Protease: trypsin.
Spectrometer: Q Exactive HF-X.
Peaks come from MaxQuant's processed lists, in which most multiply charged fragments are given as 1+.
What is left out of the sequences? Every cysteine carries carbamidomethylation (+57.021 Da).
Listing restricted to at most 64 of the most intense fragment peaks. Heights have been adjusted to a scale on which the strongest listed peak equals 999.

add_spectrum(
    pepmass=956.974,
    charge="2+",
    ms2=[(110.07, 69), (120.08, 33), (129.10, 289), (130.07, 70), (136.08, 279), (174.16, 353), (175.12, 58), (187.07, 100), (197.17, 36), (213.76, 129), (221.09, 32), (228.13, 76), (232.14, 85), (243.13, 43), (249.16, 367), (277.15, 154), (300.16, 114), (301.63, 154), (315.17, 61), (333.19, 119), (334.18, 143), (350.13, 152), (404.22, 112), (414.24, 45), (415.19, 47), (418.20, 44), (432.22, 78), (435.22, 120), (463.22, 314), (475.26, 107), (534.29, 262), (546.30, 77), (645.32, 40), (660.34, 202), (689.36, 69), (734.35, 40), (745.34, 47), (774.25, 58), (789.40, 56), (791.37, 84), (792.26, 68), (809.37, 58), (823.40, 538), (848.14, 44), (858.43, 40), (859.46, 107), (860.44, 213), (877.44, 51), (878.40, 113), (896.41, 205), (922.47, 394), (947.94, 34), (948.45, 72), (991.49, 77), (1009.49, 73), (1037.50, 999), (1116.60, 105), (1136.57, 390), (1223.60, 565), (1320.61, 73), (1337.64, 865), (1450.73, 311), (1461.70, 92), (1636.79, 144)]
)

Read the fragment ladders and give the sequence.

Taking the precursor at m/z 956.974 with its charge of 2+, we get a neutral mass of 1911.933 Da.

y series, reading in from the C-terminus, initial value water plus a proton (19.018):
y1 175.12: +156.10 = R
y2 232.14: +57.02 = G
y3 333.19: +101.05 = T
y4 404.22: +71.03 = A
y5 475.26: +71.04 = A
y6 546.30: +71.04 = A
y7 660.34: +114.04 = N
y8 823.40: +163.06 = Y
y9 922.47: +99.07 = V
y10 1037.50: +115.03 = D
y11 1136.57: +99.07 = V
y12 1223.60: +87.03 = S
y13 1337.64: +114.04 = N
y14 1450.73: +113.09 = L/I
y(n) 1636.79: +186.06 = maybe W, or A + D, or E + G; order not shown
MH+ exceeds the last y ion by 276.15, corresponding to maybe L/I + Y; order not shown

b ions: N-terminus first, starting mass one proton (1.007):
b2 277.15: +276.14 = maybe L/I + Y; order not shown
b3 334.18: +57.03 = G
b4 463.22: +129.04 = E

These singly charged ions give only part of the sequence: {276.14}GELNSVDVYNAAATGR. I and L are not distinguished.

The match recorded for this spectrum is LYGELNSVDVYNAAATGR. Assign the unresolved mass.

LY accounts for the 276.14 gap (calc. 276.147).
Calculated mass 1911.933 Da; observed 1911.933 Da.

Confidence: almost certain, 99%
Labelled peaks: [(175.12, "y1"), (232.14, "y2"), (333.19, "y3"), (404.22, "y4"), (475.26, "y5"), (546.30, "y6"), (660.34, "y7"), (823.40, "y8"), (922.47, "y9"), (1037.50, "y10"), (1136.57, "y11"), (1223.60, "y12"), (1337.64, "y13"), (1450.73, "y14"), (1636.79, "y16"), (277.15, "b2"), (334.18, "b3"), (463.22, "b4"), (1320.61, "y13-NH3"), (858.43, "b8-H2O"), (249.16, "a2"), (435.22, "a4"), (948.45, "parent-NH3²⁺"), (187.07, "int(GE)"), (221.09, "int(YG)"), (228.13, "int(LN)"), (243.13, "int(EL)"), (300.16, "int(GEL)"), (315.17, "int(LNS)"), (350.13, "int(YGE)"), (136.08, "Y immonium")]